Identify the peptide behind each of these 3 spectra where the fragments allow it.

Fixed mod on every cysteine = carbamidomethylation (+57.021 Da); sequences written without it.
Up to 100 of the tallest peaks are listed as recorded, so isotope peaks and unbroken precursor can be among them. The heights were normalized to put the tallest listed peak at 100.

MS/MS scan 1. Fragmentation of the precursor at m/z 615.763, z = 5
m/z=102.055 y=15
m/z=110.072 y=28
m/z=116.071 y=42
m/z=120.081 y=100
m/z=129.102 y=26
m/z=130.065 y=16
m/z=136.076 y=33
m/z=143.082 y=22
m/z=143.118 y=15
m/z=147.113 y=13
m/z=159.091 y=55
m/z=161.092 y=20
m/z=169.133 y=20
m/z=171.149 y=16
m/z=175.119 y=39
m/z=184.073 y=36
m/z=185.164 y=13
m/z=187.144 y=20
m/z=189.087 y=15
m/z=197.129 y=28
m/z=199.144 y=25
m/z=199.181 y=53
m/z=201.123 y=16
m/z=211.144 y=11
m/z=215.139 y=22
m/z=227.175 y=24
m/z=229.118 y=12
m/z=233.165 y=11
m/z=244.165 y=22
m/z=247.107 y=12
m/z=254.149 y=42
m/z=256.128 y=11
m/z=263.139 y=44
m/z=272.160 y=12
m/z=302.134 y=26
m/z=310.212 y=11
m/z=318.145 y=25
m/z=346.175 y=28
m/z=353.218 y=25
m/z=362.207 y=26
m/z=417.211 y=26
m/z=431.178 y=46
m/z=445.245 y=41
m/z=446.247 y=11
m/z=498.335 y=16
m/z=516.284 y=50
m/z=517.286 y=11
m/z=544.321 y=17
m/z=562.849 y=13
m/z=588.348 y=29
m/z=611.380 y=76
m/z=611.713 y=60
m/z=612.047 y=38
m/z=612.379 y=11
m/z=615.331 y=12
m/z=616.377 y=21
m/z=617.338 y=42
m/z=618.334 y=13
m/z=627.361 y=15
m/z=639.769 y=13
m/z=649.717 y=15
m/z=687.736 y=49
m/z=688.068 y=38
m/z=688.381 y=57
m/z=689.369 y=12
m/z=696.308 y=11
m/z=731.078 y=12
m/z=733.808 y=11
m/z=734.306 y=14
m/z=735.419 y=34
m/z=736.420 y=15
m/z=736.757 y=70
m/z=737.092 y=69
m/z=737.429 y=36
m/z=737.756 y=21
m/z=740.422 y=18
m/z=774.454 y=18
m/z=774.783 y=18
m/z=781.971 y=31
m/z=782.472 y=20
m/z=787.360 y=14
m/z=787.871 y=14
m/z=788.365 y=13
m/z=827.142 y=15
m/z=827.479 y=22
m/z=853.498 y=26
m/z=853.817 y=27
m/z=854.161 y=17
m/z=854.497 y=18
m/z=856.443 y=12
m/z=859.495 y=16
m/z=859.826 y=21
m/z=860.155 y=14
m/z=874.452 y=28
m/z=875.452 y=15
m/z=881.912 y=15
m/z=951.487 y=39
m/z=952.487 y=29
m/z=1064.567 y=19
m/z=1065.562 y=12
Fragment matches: 175.119 = y1 +R | 562.849 = y10^2+ | 781.971 = y14^2+ | 611.380 = y16^3+ +LR | 649.717 = y17^3+ +D | 687.736 = y18^3+ +N | 736.757 = y19^3+ +F | 774.454 = y20^3+ +L | 827.142 = y22^3+ +GT | 227.175 = b2 +LL | 859.495 = b24^3+ | 310.212 = b3-H2O | 199.181 = a2 | 254.149 = LTG-H2O internal | 256.128 = PGT internal | 272.160 = LTG internal | 362.207 = TLF internal | 516.284 = PGTLF internal | 102.055 = imm(E) | 120.081 = imm(F) | 517.286 = PGTLF internal iso1 | 611.713 = y16^3+ iso1 | 612.047 = y16^3+ iso2 | 612.379 = y16^3+ iso3 | 688.068 = y18^3+ iso1 | 737.092 = y19^3+ iso1 | 737.429 = y19^3+ iso2 | 774.783 = y20^3+ iso1 | 782.472 = y14^2+ iso1 | 827.479 = y22^3+ iso1 | 859.826 = b24^3+ iso1 | 860.155 = b24^3+ iso2
Peptide call: LLTGLPGTLFNDLRPVLEVTNGVRPLLR as its M+1 isotope - 80%; alternatively LLTGLPGTLFN[Deamidated]DLRPVLEVTNGVRPLLR - 15%
The 1 Da shift has two readings: isotope or deamidation.
From protein: phosphoserine phosphatase (NCU02004, Q7SFM8); Position in protein: 331-358; Measured neutral mass: 3073.779 Da (M+1 peak)

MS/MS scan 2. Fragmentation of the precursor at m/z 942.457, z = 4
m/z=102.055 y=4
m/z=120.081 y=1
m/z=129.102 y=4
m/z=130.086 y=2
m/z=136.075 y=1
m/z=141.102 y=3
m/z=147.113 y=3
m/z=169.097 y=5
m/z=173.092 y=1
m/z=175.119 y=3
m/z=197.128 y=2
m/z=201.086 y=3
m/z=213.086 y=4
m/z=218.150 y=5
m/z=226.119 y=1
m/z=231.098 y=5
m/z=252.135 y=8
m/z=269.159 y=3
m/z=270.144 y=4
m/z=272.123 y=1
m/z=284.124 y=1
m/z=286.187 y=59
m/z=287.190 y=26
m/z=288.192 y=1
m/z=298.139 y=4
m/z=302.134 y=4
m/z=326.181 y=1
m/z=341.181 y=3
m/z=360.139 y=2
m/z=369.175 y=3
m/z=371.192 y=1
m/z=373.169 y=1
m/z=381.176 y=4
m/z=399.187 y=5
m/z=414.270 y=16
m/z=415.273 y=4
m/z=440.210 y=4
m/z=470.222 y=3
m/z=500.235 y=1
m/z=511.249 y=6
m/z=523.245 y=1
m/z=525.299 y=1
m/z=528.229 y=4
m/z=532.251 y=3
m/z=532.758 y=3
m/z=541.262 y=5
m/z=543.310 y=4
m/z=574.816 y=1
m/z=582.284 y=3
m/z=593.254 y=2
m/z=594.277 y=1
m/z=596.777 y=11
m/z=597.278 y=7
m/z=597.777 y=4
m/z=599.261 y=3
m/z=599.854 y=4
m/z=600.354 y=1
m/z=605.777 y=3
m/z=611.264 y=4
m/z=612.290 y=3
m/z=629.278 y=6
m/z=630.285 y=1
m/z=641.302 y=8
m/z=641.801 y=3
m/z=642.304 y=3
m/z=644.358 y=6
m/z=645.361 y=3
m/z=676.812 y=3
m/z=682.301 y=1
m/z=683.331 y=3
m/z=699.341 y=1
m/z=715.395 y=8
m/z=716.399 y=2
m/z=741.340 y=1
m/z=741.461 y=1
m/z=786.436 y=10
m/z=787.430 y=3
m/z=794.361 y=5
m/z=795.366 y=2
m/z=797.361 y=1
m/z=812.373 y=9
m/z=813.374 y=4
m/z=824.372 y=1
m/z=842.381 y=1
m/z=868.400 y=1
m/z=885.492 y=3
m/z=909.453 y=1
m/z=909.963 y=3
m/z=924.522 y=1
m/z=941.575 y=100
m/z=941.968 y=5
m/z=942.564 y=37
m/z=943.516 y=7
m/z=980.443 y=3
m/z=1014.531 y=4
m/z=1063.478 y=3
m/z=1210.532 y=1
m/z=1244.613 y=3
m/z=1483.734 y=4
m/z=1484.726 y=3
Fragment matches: 147.113 = y1 +K | 218.150 = y2 +A | 414.270 = y4 +PV | 543.310 = y5 +E | 644.358 = y6 +T | 715.395 = y7 +A | 786.436 = y8 +A | 885.492 = y9 +V | 1014.531 = y10 +E | 1244.613 = y12 +TE | 1483.734 = y15 +PAA | 169.097 = b2 +AP | 298.139 = b3 +E | 369.175 = b4 +A | 440.210 = b5 +A | 511.249 = b6 +A | 582.284 = b7 +A | 683.331 = b8 +T | 812.373 = b9 +E | 129.102 = y1-H2O | 130.086 = y1-NH3 | 525.299 = y5-H2O | 794.361 = b9-H2O | 141.102 = a2 | 270.144 = a3 | 341.181 = a4 | 272.123 = EAA internal | 284.124 = ATE-H2O internal | 302.134 = ATE internal | 360.139 = TEE internal | 371.192 = TPAT internal | 373.169 = AATE internal | 399.187 = ATEP internal | 470.222 = PATEA internal | 528.229 = PATEE internal | 541.262 = PATEAA internal | 599.261 = PAATEE internal | 629.278 = PATEET internal | 102.055 = imm(E) | 415.273 = y4 iso1 | 630.285 = PATEET internal iso1 | 645.361 = y6 iso1 | 716.399 = y7 iso1 | 795.366 = b9-H2O iso1 | 813.374 = b9 iso1 | 1484.726 = y15 iso1
Peptide call: APEAAAATEPATEAAAETPATEETPAATEEVAATEPVAK as its M+2 isotope - 90%
PTMs: none; Molecular formula: C159H254N40O65; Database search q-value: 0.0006; From protein: PH domain-containing protein (NCU00935, Q7SFB2); Position in protein: 237-275; Measured neutral mass: 3765.799 Da (M+2 peak)

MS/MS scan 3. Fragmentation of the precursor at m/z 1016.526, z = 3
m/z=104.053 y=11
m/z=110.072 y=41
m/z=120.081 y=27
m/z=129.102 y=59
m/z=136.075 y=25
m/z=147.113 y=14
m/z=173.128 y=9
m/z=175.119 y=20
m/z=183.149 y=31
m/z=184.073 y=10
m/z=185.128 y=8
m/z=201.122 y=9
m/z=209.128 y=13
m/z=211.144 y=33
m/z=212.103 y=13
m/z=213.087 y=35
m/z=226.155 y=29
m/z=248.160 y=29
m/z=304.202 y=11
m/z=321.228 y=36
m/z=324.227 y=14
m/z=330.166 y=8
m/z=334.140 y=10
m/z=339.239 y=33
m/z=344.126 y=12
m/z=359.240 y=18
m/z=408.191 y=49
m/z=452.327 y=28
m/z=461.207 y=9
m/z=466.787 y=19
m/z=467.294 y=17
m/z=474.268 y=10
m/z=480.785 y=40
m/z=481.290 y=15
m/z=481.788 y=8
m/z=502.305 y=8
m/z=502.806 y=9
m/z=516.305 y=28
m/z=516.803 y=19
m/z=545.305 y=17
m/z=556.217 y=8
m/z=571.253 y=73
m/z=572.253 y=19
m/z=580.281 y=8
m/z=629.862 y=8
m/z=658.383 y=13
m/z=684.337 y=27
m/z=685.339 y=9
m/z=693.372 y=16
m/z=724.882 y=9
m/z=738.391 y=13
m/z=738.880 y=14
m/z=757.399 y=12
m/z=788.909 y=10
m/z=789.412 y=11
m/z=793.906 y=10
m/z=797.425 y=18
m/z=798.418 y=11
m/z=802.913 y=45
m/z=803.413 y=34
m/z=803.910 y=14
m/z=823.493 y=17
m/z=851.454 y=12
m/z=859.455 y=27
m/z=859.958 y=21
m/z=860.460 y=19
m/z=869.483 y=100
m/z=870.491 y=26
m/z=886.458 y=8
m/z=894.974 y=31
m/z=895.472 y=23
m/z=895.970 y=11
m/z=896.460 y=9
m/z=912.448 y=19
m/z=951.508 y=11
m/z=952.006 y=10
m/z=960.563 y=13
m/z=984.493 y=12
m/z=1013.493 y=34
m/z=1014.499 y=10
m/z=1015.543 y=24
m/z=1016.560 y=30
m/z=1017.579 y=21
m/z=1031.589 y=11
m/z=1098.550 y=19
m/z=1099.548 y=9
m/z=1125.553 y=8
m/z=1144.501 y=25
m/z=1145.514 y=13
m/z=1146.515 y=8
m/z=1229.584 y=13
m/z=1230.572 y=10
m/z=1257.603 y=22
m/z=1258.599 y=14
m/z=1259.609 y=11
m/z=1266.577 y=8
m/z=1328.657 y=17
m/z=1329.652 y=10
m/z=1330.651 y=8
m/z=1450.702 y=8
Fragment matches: 147.113 = y1 +K | 248.160 = y2 +T | 408.191 = y3 +C | 571.253 = y4 +Y | 684.337 = y5 +I | 797.425 = y6 +I | 912.448 = y7 +D | 1013.493 = y8 +T | 1257.603 = y10 +LM | 1328.657 = y11 +A | 226.155 = b2 +KP | 339.239 = b3 +I | 452.327 = b4 +I | 823.493 = b9 | 960.563 = b10 +H | 480.785 = b10^2+ | 1031.589 = b11 +A | 516.305 = b11^2+ | 629.862 = b14^2+ +LGG | 658.383 = b15^2+ +G | 738.391 = b16^2+ +C | 802.913 = b17^2+ +E | 859.455 = b18^2+ +L | 894.974 = b19^2+ +A | 951.508 = b20^2+ +L | 129.102 = y1-H2O | 1450.702 = y28-NH3^2+ | 209.128 = b2-NH3 | 321.228 = b3-H2O | 793.906 = b17-H2O^2+ | 886.458 = b19-NH3^2+ | 183.149 = PI-CO internal | 185.128 = AL internal | 211.144 = PI internal | 324.227 = PII internal | 330.166 = TDI internal | 461.207 = LMTD internal | 104.053 = imm(M) | 110.072 = imm(H) | 136.075 = imm(Y) | 481.290 = b10^2+ iso1 | 481.788 = b10^2+ iso2 | 516.803 = b11^2+ iso1 | 572.253 = y4 iso1 | 685.339 = y5 iso1 | 803.413 = b17^2+ iso1 | 803.910 = b17^2+ iso2 | 859.958 = b18^2+ iso1 | 860.460 = b18^2+ iso2 | 895.472 = b19^2+ iso1 | 895.970 = b19^2+ iso2 | 952.006 = b20^2+ iso1 | 1014.499 = y8 iso1 | 1258.599 = y10 iso1 | 1259.609 = y10 iso2 | 1329.652 = y11 iso1 | 1330.651 = y11 iso2
Peptide call: KPIIGAVSGHALGGGCELALMTDIIYCTK as its M+2 isotope - 95%
PTMs: only the fixed ones; Molecular formula: C133H221N35O40S3; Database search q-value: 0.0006; From protein: Probable enoyl-CoA hydratase, mitochondrial (NCU06448, Q7RYW9); Position in protein: 136-164; Measured neutral mass: 3046.556 Da (M+2 peak)

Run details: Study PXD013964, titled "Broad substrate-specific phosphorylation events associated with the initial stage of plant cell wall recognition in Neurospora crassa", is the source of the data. Source species: Neurospora crassa. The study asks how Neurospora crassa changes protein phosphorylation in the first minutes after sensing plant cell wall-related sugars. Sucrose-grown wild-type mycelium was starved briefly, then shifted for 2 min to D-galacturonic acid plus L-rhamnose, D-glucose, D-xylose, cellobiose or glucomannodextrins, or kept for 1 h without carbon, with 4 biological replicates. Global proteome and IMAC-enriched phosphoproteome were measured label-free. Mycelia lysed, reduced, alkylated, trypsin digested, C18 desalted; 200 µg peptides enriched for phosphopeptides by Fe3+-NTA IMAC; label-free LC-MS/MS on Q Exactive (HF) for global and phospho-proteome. Protease: trypsin.